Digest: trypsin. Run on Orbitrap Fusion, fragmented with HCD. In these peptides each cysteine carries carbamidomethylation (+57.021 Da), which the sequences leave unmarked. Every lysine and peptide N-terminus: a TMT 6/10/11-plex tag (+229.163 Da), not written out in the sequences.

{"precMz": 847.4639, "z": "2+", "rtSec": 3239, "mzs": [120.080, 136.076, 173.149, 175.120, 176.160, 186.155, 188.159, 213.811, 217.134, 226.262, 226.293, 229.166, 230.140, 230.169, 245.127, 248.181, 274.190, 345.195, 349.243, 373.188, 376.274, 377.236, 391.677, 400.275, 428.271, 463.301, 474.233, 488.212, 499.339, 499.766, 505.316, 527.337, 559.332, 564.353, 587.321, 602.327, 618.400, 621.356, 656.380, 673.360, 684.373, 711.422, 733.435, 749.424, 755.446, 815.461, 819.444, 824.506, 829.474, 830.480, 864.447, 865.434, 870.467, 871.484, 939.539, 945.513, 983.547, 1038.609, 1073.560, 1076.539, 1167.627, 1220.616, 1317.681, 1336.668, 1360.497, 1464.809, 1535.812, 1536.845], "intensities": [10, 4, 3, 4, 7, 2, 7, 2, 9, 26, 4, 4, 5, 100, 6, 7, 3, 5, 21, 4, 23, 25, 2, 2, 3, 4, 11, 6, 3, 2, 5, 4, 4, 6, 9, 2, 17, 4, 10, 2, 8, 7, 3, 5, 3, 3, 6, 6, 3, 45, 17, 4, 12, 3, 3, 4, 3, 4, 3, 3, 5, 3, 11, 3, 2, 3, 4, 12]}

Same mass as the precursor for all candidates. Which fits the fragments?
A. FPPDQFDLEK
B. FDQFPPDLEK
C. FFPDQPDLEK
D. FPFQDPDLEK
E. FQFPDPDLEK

Chosen: D (FPFQDPDLEK). Count the b and y ions that match: 8 for A, 9 for B, 11 for C, 14 for D and 11 for E.

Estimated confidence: near certain
Peak annotations: 120.08 [imm. F], 230.17 [tag ion], 349.24 [a1], 373.19 [internal-PFQ], 376.27 [y1], 377.24 [b1], 488.21 [internal-PFQD], 505.32 [y2], 618.40 [y3], 621.36 [b3], 733.44 [y4], 749.42 [b4], 830.48 [y5], 864.45 [b5], 945.51 [y6], 1073.56 [y7], 1076.54 [b7], 1220.62 [y8], 1317.68 [y9]